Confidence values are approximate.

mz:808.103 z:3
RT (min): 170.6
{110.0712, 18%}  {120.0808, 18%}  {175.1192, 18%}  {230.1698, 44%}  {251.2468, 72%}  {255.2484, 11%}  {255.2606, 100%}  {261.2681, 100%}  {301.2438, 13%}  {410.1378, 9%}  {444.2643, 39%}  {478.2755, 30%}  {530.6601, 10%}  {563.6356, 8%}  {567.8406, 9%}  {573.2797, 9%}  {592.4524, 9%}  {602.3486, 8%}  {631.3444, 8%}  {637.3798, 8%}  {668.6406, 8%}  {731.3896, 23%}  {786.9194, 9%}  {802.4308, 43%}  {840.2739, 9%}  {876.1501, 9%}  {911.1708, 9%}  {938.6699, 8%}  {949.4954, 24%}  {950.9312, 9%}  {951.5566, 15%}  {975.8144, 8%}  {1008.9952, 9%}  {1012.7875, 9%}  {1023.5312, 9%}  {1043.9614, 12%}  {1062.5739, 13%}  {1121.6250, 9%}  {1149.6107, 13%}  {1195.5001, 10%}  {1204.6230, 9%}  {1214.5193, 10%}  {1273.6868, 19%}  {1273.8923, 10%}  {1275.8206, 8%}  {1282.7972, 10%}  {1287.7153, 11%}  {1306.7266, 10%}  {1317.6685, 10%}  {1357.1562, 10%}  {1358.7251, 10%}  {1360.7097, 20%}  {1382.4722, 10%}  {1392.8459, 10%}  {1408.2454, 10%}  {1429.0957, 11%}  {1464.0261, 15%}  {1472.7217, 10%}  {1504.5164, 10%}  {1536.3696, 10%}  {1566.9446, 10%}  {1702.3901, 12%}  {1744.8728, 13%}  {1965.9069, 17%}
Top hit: [TMT6plex]-VDWTAFISHADK[TMT6plex]DVGFR [very high]
Modifications: a TMT 6/10/11-plex tag on the N-terminus and a TMT 6/10/11-plex tag on K12
Explained intensity: 33%
From protein: Collagen, type IX, alpha (MGAL_10B012587, A0A8B6GDL1)
Location: 741-757
Residues whose order the peaks leave open: V1-D2, W3-T4, H9-D11, K12-D13, V14-F16
Fragment assignments: 110.0712 immonium H, 120.0808 immonium F, 175.1192 y(1), 230.1698 whole tag, 301.2438 a(1), 444.2643 b(2), 478.2755 y(4), 602.3486 a(3), 731.3896 b(4), 802.4308 b(5), 949.4954 b(6), 1062.5739 b(7), 1149.6107 b(8), 1273.6868 y(9), 1360.7097 y(10), 1472.7217 b(11)

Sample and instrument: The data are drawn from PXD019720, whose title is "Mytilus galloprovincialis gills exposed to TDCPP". Organism of origin: Mytilus galloprovincialis. Conditions of this sample: run type: fraction series; material: gills; mixed conditions: control, solvent control (acetone) and TDCPP 10 µg/L at 7 and 28 days; extract: high pH reversed-phase peptide fraction; fraction: fraction 7. Enzyme: trypsin. The instrument in this experiment was LTQ Orbitrap Elite.